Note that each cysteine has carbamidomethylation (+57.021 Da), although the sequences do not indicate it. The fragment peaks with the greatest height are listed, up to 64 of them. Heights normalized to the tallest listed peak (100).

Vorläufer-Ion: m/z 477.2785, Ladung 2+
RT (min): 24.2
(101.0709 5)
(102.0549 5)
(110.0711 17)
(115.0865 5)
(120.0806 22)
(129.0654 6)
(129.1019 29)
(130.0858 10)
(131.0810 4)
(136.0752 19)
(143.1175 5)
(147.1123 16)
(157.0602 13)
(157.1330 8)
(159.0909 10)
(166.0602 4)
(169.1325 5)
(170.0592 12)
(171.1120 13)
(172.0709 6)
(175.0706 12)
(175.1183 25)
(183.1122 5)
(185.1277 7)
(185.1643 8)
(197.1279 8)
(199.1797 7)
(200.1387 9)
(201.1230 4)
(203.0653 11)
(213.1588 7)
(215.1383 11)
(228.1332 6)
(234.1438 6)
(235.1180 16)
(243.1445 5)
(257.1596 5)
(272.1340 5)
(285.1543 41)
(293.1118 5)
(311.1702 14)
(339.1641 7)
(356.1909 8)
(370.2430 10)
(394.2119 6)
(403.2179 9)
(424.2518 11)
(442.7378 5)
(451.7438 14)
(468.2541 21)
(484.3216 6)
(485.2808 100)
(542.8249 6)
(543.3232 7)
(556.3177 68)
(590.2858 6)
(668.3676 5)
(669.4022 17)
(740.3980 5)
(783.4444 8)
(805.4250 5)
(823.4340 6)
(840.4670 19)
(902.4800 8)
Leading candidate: LGNLAPVNR (very strong, 99%)
Modifications: none
Chemical formula: C41H72N14O12
Mass error: -3.1 ppm
Explained intensity: 52%
Backbone bonds with an ion: 6 of 8
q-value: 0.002
Observed mass: 952.542 Da
Termini: one end was not made by the enzyme
Order taken from the database: P6-N8
Fragment annotation: 485.2808 (y4); 556.3177 (y5); 285.1543 (b3); 175.1183 (y1); 468.2541 (y4-NH3); 840.4670 (y8); 669.4022 (y6); 311.1702 (internal PVN); 171.1120 (b2); 200.1387 (internal NL-CO); 356.1909 (internal GNLA); 783.4444 (y7); 157.1330 (internal LA-CO); 197.1279 (internal PV); 185.1277 (internal LA); 228.1332 (internal NL); 172.0709 (internal GN); 823.4340 (y8-NH3); 257.1596 (a3); 272.1340 (y2-NH3); 143.1175 (a2); 243.1445 (y4++); 169.1325 (internal PV-CO)

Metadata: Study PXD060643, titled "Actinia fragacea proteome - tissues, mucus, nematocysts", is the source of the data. The sample analysed here came from Actinia fragacea. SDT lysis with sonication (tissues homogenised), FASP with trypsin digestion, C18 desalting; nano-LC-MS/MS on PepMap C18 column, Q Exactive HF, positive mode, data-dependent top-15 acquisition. The sample: extract: SDT buffer protein extract, trypsin digest. The sample was digested using trypsin. Acquisition details: instrument Q Exactive HF, fragmentation HCD.